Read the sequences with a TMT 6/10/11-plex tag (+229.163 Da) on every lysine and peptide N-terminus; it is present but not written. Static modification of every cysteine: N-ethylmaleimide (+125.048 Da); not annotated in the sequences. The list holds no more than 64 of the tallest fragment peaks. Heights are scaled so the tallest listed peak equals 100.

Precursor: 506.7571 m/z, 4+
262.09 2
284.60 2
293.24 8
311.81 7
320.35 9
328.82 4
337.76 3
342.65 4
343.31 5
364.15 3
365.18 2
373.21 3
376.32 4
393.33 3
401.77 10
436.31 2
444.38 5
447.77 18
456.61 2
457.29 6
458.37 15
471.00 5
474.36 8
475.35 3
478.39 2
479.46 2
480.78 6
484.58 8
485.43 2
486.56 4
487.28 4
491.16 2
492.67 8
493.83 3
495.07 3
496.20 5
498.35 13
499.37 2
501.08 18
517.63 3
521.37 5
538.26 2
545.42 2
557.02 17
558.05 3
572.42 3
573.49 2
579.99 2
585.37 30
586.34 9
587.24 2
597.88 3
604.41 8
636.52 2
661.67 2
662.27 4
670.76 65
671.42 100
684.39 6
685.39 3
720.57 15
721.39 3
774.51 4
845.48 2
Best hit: LNQVCATHQHFESR
Match probability: 99%
Competing matches: none
Modified residues: only the fixed ones | Elemental formula: C84[13C]4H135N26[15N]O26S | Calculated monoisotopic mass: 2022.9897 Da | Precursor error: +4.7 ppm | Protein match: Unconventional myosin-Ib (Myo1b, P46735) | Position in protein: 479-492 | Organism: Mus musculus | Precursor neutral mass: 2022.999 Da
Annotation: 262.09 = y2, 343.31 = b1, 447.77 = y10³⁺, 457.29 = b2, 538.26 = y4, 557.02 = y9²⁺, 585.37 = b3, 586.34 = b3+i, 670.76 = y10²⁺, 684.39 = b4, 685.39 = b4+i, 720.57 = y11²⁺

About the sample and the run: Taxonomy: Mus musculus. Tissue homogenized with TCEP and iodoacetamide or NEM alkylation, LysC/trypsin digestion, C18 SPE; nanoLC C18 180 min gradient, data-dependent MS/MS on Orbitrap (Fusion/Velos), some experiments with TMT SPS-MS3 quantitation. The sample was digested using trypsin. Measured on LTQ Orbitrap Velos (CID). MS2 resolution: low (0.5 m/z tolerance).